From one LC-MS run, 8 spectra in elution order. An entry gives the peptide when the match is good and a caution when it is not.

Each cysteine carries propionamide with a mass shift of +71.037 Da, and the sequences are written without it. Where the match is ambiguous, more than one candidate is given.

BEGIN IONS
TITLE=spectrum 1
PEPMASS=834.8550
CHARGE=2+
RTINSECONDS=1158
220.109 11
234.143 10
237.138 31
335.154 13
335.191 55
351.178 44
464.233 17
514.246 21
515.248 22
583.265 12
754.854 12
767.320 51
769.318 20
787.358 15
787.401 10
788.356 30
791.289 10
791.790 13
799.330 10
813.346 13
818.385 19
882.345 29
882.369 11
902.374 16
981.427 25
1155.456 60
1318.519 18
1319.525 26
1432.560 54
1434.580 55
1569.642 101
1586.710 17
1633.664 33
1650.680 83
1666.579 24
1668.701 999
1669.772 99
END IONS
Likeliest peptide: VHNYCVDCEETSK
Match confidence: 0.99
Runners-up: none found
Modifications: only the fixed ones
Elemental formula: C68H105N19O26S2
Theoretical neutral mass: 1667.6920 Da
Observed mass: 1667.695 Da
Peak assignments:
y2: 234.143
b2: 237.138
y3: 335.191
b3: 351.178
y4: 464.233
b4: 514.246
y6: 767.320
b6: 787.358
y7: 882.345
b7: 902.374
y8: 981.427
y9: 1155.456
y10: 1318.519
y10 isotope: 1319.525
y11: 1432.560
y12: 1569.642
prec: 1668.701

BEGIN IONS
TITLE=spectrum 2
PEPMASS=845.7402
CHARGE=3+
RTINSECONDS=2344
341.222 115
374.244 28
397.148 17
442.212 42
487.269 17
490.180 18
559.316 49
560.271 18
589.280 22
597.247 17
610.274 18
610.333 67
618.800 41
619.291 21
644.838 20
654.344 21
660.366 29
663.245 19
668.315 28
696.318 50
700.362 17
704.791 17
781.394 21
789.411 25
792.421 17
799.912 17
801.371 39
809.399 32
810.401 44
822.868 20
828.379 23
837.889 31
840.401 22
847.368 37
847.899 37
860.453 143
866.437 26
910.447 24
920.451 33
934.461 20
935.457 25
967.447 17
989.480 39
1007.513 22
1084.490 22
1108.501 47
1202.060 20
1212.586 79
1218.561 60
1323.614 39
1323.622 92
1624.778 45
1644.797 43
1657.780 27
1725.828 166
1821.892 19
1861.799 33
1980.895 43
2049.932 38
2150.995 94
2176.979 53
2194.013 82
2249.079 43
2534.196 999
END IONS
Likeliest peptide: VGEVCHITCKPEYAYGSAGSPPK
Match confidence: 0.90
Runners-up: none found
Modifications: only the fixed ones
Elemental formula: C111H171N29O35S2
Theoretical neutral mass: 2534.1934 Da
Observed mass: 2534.199 Da
Peak assignments:
y3: 341.222
a6: 668.315
b6: 696.318
y8: 700.362
b13++: 801.371
b7: 809.399
b14-NH3++: 828.379
b8: 910.447
y17++: 920.451
y10: 934.461
b9: 1084.490
b10: 1212.586
y22++: 1218.561
y13: 1323.622
y17-H2O: 1821.892
y19: 2150.995
b20-H2O: 2176.979

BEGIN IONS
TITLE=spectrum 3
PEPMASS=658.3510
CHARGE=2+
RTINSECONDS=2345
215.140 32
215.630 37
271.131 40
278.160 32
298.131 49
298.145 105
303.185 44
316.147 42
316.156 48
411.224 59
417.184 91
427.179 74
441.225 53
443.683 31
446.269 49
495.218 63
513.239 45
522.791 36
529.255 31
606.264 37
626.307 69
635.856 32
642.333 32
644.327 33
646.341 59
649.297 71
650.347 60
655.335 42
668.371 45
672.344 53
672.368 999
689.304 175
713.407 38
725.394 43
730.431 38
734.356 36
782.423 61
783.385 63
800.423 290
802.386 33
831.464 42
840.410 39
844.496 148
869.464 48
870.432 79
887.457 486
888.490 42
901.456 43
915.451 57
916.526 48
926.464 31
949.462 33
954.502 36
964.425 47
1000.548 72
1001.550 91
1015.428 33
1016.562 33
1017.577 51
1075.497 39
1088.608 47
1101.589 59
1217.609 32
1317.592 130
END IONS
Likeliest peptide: VDTLSQPEALSR
Match confidence: 0.99
Runners-up: none found
Modifications: none
Elemental formula: C55H94N16O21
Theoretical neutral mass: 1314.6779 Da
Observed mass: 1314.687 Da
Peak assignments:
int(TL): 215.140
b3-H2O: 298.145
b3: 316.147
b4-H2O: 411.224
y4: 446.269
b6-H2O: 626.307
b6: 644.327
y6-NH3: 655.335
y6: 672.368
y7-H2O: 782.423
y7-NH3: 783.385
y7: 800.423
y8-H2O: 869.464
b8: 870.432
y8: 887.457
y9: 1000.548
y10: 1101.589

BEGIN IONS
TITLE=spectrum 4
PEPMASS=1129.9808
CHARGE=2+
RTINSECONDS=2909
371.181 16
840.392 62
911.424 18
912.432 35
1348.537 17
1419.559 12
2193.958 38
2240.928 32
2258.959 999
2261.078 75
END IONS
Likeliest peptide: CPVAM(ox)EEADDTVAPSSTFCK
Match confidence: 0.60
Runners-up: anything else (0.40)
Observed mass: 2257.947 Da
Peak assignments:
b3: 371.181
y7: 840.392
y8: 911.424
b12: 1348.537
b13: 1419.559
prec: 2258.959

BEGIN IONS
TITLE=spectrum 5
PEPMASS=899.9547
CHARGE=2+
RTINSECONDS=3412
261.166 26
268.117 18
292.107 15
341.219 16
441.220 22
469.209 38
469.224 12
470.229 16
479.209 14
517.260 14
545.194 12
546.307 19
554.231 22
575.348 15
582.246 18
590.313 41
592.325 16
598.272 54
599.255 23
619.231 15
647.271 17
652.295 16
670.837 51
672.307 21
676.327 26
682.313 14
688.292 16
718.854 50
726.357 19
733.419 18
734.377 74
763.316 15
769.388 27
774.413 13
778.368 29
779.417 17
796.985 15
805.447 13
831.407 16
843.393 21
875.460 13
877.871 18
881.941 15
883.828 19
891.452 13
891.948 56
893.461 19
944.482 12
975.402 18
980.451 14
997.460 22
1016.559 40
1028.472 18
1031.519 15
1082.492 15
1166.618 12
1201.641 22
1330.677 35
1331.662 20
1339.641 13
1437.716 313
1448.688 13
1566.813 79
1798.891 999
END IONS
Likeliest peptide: MTVHEGQELALGCLAR
Match confidence: 0.90
Runners-up: none found
Modifications: only the fixed ones
Elemental formula: C75H127N23O24S2
Theoretical neutral mass: 1797.8866 Da
Observed mass: 1797.895 Da
Peak assignments:
b4: 469.224
y5: 590.313
y11-H2O++: 592.325
b5: 598.272
y13++: 734.377
prec-NH3++: 891.452
y9: 1016.559
y11: 1201.641
y12: 1330.677
y14: 1566.813
prec: 1798.891

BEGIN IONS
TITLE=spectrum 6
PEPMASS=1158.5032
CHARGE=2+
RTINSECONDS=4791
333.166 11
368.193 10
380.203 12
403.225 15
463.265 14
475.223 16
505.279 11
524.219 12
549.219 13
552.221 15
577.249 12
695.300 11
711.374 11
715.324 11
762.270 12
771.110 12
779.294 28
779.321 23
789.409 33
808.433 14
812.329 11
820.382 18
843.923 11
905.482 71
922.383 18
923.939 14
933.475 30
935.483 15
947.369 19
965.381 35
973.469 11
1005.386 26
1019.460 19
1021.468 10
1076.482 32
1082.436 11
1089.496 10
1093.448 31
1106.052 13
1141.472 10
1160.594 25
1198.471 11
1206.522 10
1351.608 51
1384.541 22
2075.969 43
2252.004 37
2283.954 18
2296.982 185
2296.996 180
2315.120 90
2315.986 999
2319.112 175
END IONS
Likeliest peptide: M(ox)CINTEWGAFGDDGSLEDIR
Match confidence: 0.90
Runners-up: none found
Modifications: oxidation on M1
Elemental formula: C97H146N26O36S2
Theoretical neutral mass: 2314.9834 Da
Observed mass: 2314.992 Da
Peak assignments:
y3: 403.225
b4: 549.219
b6-NH3: 762.270
b6: 779.294
y7: 789.409
b7-H2O: 947.369
b7: 965.381
b8-NH3: 1005.386
y9: 1019.460
y10: 1076.482
b9: 1093.448
y11-NH3: 1206.522
y13: 1351.608
prec: 2315.986

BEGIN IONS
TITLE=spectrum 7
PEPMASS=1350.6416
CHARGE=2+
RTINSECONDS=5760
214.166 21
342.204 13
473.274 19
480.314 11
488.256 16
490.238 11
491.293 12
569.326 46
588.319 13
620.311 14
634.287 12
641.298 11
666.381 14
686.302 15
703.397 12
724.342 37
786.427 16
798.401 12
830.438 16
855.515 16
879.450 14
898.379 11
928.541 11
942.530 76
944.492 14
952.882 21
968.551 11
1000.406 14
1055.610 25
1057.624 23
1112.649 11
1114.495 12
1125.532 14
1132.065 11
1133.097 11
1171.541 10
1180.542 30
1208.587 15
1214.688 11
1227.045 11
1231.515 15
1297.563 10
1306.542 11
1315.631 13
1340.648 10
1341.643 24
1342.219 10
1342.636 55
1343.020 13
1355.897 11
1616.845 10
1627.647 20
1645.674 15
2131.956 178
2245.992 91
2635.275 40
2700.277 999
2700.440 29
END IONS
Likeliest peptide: VIEINPYLLGTM(ox)AGGAADCSFWER
Match confidence: 0.90
Runners-up: none found
Modifications: oxidation on M12
Elemental formula: C120H182N30O37S2
Theoretical neutral mass: 2699.2724 Da
Observed mass: 2699.269 Da
Peak assignments:
b3: 342.204
y3: 490.238
b5: 569.326
b6: 666.381
y5: 724.342
y6: 898.379
b8: 942.530
b9: 1055.610
b10: 1112.649
y20-H2O++: 1114.495
y21-NH3++: 1171.541
prec-H2O++: 1341.643
b16: 1616.845
y15-H2O: 1627.647
y15: 1645.674
y19: 2131.956
y20: 2245.992
prec: 2700.277

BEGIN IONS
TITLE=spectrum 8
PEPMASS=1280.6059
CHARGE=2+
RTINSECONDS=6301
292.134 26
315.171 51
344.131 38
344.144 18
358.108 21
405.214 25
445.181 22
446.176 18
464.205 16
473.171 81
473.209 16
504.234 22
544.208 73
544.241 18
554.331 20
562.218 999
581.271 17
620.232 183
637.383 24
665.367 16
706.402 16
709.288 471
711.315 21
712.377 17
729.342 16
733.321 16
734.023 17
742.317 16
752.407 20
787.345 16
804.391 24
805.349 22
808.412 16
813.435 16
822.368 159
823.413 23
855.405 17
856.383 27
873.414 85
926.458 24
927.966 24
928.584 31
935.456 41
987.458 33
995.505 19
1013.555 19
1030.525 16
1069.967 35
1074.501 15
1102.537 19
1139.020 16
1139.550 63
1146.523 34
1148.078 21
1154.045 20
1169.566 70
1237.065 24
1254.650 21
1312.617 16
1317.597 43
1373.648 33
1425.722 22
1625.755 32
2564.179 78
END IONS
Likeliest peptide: NSLLGMEGANSIFSGFLLFPDMEA
Match confidence: 0.90
Runners-up: none found
Modifications: none
Elemental formula: C115H174N26O36S2
Theoretical neutral mass: 2559.2025 Da
Observed mass: 2559.197 Da
Peak assignments:
int(PDM): 344.131
int(IFSG): 405.214
int(PDME): 473.171
y5-H2O: 544.208
y5: 562.218
y6: 709.288
y7: 822.368
b9-H2O: 855.405
b9-NH3: 856.383
b9: 873.414
y8: 935.456
b10: 987.458
y10: 1139.550
b12-H2O: 1169.566
y12: 1373.648
b16: 1625.755

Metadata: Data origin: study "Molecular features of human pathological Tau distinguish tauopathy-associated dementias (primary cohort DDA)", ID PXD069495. This sample is of Homo sapiens origin. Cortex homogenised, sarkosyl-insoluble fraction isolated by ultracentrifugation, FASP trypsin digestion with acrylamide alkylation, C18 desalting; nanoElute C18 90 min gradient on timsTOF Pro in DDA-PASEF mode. Experimental condition: material: cerebral cortex; clinical group: Alzheimer disease; extract: sarkosyl-insoluble fraction. The protease used was trypsin. Tandem mass spectra were obtained on timsTOF Pro.